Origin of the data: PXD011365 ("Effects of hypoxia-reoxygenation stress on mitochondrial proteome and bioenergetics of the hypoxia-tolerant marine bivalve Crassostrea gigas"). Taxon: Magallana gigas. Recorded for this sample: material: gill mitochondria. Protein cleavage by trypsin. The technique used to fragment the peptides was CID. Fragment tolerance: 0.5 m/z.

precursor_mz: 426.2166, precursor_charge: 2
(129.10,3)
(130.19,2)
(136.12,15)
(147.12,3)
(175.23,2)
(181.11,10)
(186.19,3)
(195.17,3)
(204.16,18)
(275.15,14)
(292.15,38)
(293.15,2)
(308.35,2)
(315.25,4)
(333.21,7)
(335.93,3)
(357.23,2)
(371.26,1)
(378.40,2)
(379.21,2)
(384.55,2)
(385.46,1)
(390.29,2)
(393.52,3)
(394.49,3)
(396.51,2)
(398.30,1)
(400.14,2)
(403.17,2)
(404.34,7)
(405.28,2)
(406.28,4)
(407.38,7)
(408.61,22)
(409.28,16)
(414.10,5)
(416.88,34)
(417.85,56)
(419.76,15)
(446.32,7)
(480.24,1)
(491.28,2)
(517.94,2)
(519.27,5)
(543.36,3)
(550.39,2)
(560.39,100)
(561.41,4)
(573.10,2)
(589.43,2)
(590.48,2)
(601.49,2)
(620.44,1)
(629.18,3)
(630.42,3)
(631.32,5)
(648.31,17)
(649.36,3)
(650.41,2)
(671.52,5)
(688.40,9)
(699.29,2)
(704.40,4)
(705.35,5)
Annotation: 129.10 [y1-H2O], 147.12 [y1], 186.19 [y2-H2O], 204.16 [y2], 275.15 [b2-NH3], 292.15 [b2], 315.25 [y3-H2O], 333.21 [y3], 406.28 [b3], 416.88 [precursor-H2O²⁺], 446.32 [y4], 519.27 [b4], 543.36 [y5-NH3], 560.39 [y5], 561.41 [y5 iso1], 631.32 [b5-NH3], 648.31 [b5], 649.36 [b5 iso1], 688.40 [y6], 705.35 [b6]
First choice: YQNIEGK, very strong
Elemental formula: C37H58N10O13 | Monoisotopic mass: 850.4185 Da | Intensity explained: 56%